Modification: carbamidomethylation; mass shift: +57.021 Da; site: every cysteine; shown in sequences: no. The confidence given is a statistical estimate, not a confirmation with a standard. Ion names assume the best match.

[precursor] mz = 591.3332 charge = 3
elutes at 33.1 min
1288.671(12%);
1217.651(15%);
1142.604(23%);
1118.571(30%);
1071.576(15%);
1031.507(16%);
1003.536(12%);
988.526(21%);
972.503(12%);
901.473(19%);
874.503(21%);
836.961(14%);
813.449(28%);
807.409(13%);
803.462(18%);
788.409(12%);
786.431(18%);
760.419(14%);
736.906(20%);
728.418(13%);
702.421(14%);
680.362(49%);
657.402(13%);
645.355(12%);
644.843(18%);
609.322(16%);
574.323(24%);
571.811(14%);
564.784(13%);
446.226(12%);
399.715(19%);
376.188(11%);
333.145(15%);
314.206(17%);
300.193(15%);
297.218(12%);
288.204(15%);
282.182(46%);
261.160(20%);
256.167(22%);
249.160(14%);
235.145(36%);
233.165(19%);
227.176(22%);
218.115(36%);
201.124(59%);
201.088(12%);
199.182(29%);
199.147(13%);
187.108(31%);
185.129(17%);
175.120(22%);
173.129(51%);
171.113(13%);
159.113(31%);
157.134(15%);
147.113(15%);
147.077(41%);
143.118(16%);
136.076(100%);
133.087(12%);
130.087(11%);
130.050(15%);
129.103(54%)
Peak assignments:
- y1 +Q, 147.077
- y2 +A, 218.115
- y3 +N[+0.9840], 333.145
- y4 +L, 446.226
- y5 +K, 574.323
- y6 +K, 702.421
- y7 +T, 803.462
- y8 +A, 874.503
- y9 +E, 1003.536
- y10 +D, 1118.571
- y11 +V, 1217.651
- y11^2, 609.322
- y12 +A, 1288.671
- y12^2, 644.843
- y13^2 +A, 680.362
- y14^2 +L, 736.906
- y16^2 +SL, 836.961
- b2 +VS, 187.108
- b3 +L, 300.193
- y1-17, 130.050
- y2-17, 201.088
- y7-17, 786.431
- b3-18, 282.182
- a2, 159.113
- int AV-28, 143.118
- int LA-28, 157.134
- int AV, 171.113
- int SL-28, 173.129
- int LA, 185.129
- int LL-28, 199.182
- int SL, 201.124
- int LL, 227.176
- int LAA, 256.167
- int SLL, 314.206
Interpretation: VSLLAAVDEATKKLN[+0.9840]AQ (high, 98%)
PTMs: deamidation on N15 | Monoisotopic mass: 1770.9727 Da | Mass error: +2.8 ppm | Bond coverage: 16 of 16

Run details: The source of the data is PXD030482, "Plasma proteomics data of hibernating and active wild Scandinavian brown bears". Derived from Ursus arctos arctos. Experimental condition: material: blood plasma (EDTA); extract: 50K MWCO filter permeate. Enzyme used for proteolysis: trypsin. Mass spectrometer Q Exactive HF, fragmentation HCD.